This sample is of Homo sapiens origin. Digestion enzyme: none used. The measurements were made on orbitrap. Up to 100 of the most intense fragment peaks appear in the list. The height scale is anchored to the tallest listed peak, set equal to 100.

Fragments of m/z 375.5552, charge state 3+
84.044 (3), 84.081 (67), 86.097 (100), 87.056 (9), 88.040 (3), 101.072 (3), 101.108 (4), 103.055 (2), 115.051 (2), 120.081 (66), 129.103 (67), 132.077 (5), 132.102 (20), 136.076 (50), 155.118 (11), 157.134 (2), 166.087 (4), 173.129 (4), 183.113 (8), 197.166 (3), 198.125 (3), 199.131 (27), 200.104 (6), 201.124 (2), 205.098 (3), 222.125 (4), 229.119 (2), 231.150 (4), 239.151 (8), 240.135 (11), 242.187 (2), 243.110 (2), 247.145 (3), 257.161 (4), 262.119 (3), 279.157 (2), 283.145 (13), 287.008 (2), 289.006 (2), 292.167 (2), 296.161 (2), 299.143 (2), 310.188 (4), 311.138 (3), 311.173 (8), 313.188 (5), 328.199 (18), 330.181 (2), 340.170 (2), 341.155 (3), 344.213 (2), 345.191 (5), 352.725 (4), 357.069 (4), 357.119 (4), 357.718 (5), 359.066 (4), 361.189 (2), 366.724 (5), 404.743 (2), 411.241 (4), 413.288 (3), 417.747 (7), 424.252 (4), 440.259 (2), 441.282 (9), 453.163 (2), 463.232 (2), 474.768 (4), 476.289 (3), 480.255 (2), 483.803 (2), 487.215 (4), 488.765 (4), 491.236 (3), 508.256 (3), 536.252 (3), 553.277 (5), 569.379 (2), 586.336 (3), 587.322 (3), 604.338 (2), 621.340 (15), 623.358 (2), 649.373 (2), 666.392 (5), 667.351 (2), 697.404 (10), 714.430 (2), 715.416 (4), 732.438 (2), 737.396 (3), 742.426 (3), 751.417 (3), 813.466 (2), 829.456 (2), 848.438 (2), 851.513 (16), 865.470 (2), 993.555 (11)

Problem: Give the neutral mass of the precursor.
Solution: First m/z − 1.00728, then × 3: 1123.644 Da.

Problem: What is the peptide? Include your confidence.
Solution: KQALKYFNL, 99%

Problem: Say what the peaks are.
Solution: 132.10 [y1] | 257.16 [b2] | 328.20 [b3] | 441.28 [b4] | 569.38 [b5] | 732.44 [b6] | 366.72 [b6²⁺] | 440.26 [b7²⁺] | 993.56 [b8] | 229.12 [y2-NH3] | 667.35 [y5-NH3] | 239.15 [b2-H2O] | 240.14 [b2-NH3] | 310.19 [b3-H2O] | 311.17 [b3-NH3] | 424.25 [b4-NH3] | 714.43 [b6-H2O] | 715.42 [b6-NH3] | 357.72 [b6-H2O²⁺] | 488.77 [b8-NH3²⁺] | 101.11 [a1] | 413.29 [a4] | 200.10 [int. QA] | 242.19 [int. LK] | 262.12 [int. FN] | 283.15 [int. YF-CO] | 292.17 [int. KY] | 311.14 [int. YF] | 313.19 [int. QAL] | 476.29 [int. ALKY] | 553.28 [int. KYFN] | 84.04 [imm Q-NH3] | 84.08 [imm K-NH3] | 86.10 [imm L/I] | 87.06 [imm N] | 101.07 [imm Q] | 120.08 [imm F] | 136.08 [imm Y]